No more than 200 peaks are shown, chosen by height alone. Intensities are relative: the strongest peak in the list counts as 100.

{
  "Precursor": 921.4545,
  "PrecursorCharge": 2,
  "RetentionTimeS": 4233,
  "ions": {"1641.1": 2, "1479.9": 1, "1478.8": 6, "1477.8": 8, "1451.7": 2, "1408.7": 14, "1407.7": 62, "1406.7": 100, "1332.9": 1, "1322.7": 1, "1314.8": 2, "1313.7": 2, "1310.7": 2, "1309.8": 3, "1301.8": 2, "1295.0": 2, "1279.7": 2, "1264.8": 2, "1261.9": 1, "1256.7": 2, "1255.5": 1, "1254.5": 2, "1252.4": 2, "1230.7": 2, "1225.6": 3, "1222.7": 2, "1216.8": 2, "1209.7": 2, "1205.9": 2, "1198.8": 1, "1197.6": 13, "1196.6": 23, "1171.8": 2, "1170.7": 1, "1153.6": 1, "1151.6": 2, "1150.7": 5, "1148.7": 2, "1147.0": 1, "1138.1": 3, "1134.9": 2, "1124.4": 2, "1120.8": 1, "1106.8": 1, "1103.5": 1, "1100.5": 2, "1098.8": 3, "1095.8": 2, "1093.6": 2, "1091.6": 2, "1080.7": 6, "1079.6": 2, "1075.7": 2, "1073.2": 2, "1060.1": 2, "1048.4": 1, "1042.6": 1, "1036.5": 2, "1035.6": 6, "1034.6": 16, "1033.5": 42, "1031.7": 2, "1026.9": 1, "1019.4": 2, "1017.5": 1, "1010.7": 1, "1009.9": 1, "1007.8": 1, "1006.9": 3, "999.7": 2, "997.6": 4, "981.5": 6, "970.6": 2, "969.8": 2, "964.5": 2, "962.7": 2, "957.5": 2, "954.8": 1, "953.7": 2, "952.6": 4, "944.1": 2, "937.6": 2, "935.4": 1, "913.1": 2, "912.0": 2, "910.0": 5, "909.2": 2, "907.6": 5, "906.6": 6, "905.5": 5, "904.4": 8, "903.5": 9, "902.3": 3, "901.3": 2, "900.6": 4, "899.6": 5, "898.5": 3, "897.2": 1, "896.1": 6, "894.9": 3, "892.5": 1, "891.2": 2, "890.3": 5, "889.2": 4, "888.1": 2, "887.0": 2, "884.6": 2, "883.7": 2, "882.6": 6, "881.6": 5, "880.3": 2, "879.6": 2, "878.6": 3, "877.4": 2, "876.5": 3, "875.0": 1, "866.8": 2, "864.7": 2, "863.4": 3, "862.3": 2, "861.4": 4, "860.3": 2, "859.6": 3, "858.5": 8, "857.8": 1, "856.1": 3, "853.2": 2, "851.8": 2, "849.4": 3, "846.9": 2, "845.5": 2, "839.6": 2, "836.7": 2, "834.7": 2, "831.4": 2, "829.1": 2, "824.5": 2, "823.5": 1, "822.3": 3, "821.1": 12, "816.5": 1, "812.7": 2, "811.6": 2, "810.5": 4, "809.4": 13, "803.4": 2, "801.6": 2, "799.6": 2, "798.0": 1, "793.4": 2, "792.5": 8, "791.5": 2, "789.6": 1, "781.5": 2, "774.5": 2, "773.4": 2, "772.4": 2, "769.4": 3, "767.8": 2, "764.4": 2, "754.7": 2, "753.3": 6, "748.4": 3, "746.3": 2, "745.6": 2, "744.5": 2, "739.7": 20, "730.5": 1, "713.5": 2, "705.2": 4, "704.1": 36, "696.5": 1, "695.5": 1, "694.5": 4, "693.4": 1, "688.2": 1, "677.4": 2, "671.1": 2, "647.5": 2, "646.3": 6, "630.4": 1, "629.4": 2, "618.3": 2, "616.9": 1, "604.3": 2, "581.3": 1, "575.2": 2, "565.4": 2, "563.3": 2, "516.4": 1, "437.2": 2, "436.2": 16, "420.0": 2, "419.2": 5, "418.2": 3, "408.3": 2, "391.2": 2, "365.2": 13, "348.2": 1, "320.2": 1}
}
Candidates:
* SNYAPIYPLEMSLTDK, 98%
Mods: none; Formula: C83H128N18O27S; Error: +1.5 ppm; Intensity explained: 51%; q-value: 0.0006; Protein's organism: Butyrivibrio fibrisolvens; Neutral mass: 1840.894 Da
Peak identities: y12 (1406.7) | y12 M+1 (1407.7) | y9 (1033.5) | y12++ (704.1) | y10 (1196.6) | y13++ (739.7) | y9 M+1 (1034.6) | b4 (436.2) | b7 (809.4) | y10 M+1 (1197.6) | b3 (365.2) | y14++ (821.1) | y13 (1477.8) | b7-NH3 (792.5) | b6 (646.3) | y13 M+1 (1478.8) | b4-NH3 (419.2) | b7 M+1 (810.5) | y6 (694.5) | b4-H2O (418.2) | y11 (1309.8) | y11 M+1 (1310.7) | b6 M+1 (647.5) | b11 (1279.7) | b6-NH3 (629.4) | b4 M+1 (437.2) | b7-NH3 M+1 (793.4) | y6 M+1 (695.5)

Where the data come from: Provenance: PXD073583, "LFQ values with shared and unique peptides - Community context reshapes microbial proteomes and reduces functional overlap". Sample details: medium: YCFA medium. The proteins underwent trypsin digestion. Fragmentation = CID. Fragments were measured at unit resolution, so match them within 0.5 m/z.